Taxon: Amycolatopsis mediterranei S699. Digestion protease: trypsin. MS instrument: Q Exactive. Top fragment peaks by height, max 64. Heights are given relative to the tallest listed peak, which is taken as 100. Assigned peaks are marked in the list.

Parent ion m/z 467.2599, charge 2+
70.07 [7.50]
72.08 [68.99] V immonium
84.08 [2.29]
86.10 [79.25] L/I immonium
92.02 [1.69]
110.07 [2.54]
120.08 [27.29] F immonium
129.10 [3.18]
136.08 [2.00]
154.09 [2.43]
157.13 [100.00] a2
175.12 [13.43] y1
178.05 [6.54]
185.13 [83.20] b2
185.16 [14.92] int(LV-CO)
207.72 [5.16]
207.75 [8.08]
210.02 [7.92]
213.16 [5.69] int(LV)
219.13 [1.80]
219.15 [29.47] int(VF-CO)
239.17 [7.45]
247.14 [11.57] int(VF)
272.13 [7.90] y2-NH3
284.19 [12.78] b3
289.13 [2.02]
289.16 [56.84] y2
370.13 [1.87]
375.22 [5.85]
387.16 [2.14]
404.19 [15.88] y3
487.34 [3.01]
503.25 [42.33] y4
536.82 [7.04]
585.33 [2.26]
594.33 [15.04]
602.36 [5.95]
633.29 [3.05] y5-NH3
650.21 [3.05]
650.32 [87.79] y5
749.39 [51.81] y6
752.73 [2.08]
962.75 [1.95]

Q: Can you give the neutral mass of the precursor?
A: 932.505 Da = 2 × (m/z − 1.00728).

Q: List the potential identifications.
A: {"ALVFVDNR": 0.99}